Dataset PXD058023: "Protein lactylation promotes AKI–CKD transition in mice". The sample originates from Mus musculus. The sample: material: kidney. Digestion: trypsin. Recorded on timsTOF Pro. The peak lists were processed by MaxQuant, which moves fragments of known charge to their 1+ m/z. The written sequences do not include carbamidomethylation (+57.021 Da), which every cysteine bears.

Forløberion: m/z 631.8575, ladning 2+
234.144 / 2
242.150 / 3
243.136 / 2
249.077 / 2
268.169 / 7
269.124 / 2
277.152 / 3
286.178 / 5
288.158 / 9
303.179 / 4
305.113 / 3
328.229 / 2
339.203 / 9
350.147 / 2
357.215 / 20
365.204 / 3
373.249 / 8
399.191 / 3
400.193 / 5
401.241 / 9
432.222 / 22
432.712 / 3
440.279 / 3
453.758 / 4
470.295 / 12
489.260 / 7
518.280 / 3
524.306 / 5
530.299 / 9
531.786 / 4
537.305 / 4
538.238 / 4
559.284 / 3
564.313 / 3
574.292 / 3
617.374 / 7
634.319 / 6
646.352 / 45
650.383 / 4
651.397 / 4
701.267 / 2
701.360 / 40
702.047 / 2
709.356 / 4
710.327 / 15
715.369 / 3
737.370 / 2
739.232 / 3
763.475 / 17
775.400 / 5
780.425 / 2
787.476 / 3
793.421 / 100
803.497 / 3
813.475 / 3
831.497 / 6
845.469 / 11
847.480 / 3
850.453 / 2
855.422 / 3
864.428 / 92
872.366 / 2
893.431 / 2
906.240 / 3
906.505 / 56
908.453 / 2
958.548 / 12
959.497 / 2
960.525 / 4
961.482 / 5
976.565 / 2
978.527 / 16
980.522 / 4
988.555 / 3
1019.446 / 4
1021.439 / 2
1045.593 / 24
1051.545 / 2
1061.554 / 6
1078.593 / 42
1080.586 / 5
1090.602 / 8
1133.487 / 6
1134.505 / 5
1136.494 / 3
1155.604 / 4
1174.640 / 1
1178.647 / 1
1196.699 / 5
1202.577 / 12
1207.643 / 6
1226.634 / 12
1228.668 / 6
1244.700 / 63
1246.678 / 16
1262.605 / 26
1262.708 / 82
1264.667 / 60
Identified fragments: 268.169 (b3-H2O+), 286.178 (b3+), 303.179 (y2+), 339.203 (b4-H2O+), 357.215 (b4+), 432.222 (y3+), 453.758 (y6++), 470.295 (b5+), 617.374 (b6+), 646.352 (y4+), 775.400 (y5-H2O+), 793.421 (y5+), 813.475 (b7-H2O+), 831.497 (b7+), 906.505 (y6+), 1061.554 (y8-NH3+), 1078.593 (y8+), 1174.640 (y9-NH3+), 1262.708 (prec+)
Rank 1: ALTALFK(hib)EQR
Reliability: 0.90
Mods: hydroxyisobutyrylation on K7
Mass error: -2.0 ppm
Explained intensity: 40%
Cleavages seen: 7 of 9
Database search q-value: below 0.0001
Source protein: Ataxin-10 (Atxn10, P28658)
Taxon: Mus musculus
Neutral mass: 1261.700 Da
Residues whose order the peaks leave open: A1-L2, Q9-R10